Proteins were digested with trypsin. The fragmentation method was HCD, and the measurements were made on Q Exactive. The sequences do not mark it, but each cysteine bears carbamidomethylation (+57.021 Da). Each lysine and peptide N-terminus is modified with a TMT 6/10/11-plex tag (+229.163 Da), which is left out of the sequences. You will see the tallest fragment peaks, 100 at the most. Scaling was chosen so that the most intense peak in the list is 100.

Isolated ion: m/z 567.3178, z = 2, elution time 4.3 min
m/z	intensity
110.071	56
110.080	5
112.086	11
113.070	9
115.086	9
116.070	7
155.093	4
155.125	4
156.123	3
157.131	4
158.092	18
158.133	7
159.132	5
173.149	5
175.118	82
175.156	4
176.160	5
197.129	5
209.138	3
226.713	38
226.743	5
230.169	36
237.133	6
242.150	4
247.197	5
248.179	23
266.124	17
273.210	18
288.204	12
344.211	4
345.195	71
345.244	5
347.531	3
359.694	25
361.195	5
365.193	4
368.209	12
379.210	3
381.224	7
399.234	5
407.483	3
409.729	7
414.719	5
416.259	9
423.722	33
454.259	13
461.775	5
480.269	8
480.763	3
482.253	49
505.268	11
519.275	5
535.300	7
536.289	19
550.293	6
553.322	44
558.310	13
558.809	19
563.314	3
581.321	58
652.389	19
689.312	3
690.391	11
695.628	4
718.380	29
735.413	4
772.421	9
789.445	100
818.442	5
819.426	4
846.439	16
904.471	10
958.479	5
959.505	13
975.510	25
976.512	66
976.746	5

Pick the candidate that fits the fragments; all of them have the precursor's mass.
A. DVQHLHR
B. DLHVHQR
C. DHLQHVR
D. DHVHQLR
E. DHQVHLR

Final answer: D, DHVHQLR.

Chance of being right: 99%
Identified fragments: y6+ at 789.445, y1+ at 175.118, b1+ at 345.195, b3+ at 581.321, H immonium at 110.071, b2+ at 482.253, y4+ at 553.322, intact tag at 230.169, b5++ at 423.722, b4+ at 718.380, b4++ at 359.694, y4-NH3+ at 536.289, y5+ at 652.389, p-NH3++ at 558.809, y1-NH3+ at 158.092, internal HQ at 266.124, b5+ at 846.439, p-H2O++ at 558.310, a2+ at 454.259, y2+ at 288.204, a4+ at 690.391, R-NH3 immonium at 112.086, y6-NH3+ at 772.421, y3+ at 416.259, b6++ at 480.269, y4-H2O+ at 535.300, internal HV at 237.133, b5-H2O++ at 414.719, a5+ at 818.442, y3-NH3+ at 399.234, internal VHQ at 365.193, internal QL at 242.150, internal HQL at 379.210, b6++ isotope at 480.763, internal HV-CO at 209.138, b3-H2O+ at 563.314